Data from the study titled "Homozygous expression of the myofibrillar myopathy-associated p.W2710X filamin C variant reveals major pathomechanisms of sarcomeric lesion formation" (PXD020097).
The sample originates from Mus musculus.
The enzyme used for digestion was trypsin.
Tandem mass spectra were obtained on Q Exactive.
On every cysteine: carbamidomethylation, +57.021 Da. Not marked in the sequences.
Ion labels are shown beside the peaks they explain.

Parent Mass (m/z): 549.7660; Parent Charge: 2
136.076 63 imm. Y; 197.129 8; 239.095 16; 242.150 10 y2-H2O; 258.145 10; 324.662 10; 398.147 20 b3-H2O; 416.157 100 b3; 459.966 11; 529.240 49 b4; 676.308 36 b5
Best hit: DYHIFYQI (fair)
Observed mass: 1097.517 Da